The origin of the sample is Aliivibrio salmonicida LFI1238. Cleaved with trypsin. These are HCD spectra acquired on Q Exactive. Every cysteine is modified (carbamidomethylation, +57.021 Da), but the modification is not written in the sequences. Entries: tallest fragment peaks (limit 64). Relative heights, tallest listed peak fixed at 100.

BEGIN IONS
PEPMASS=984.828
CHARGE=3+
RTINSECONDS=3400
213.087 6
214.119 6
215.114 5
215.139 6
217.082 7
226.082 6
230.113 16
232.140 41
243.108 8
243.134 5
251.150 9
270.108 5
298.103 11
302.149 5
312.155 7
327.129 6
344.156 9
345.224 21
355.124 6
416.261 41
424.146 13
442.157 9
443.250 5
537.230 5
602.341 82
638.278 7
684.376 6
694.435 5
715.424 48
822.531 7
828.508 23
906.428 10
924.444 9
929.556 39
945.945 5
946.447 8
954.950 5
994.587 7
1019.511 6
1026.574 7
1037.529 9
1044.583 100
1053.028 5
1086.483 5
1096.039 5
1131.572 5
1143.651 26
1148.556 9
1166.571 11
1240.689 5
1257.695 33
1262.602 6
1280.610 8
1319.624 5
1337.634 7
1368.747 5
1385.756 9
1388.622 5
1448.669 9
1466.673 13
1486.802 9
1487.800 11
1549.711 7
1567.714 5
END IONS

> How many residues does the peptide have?
Residues: 27.

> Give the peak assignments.
mz,ion
232.14,y2 +GR
345.22,y3 +I
416.26,y4 +A
602.34,y5 +W
715.42,y6 +I
828.51,y7 +L
929.56,y8 +T
1044.58,y9 +D
1143.65,y10 +V
1257.70,y11 +N
1385.76,y12 +Q
1486.80,y13 +T
924.44,b9
1037.53,b10 +L
1166.57,b11 +E
1280.61,b12 +N
1337.63,b13 +G
1466.67,b14 +E
1567.71,b15 +T
954.95,b18^2 +QNV
215.11,y2-NH3
1026.57,y9-H2O
684.38,y12-H2O^2
1131.57,y20-NH3^2
298.10,b3-H2O
355.12,b4-H2O
442.16,b5-H2O
906.43,b9-H2O
1019.51,b10-H2O
1148.56,b11-H2O
1262.60,b12-H2O
1319.62,b13-H2O
1448.67,b14-H2O
1549.71,b15-H2O
945.95,b18-H2O^2
214.12,int NV
215.14,int LT
217.08,int DT
230.11,int TQ
243.11,int QN
243.13,int LE
251.15,int LH
344.16,int TQN
443.25,int DTLI
946.45,b18-H2O^2 iso1
1487.80,y13 iso1

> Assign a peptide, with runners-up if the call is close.
EADGSLTLHLENGETQNVDTLIWAIGR
Confidence in the match: secure
Alternative assignments: none found

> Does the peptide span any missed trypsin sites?
None present.

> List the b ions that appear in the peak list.
b9, b10, b11, b12, b13, b14, b15 and b18.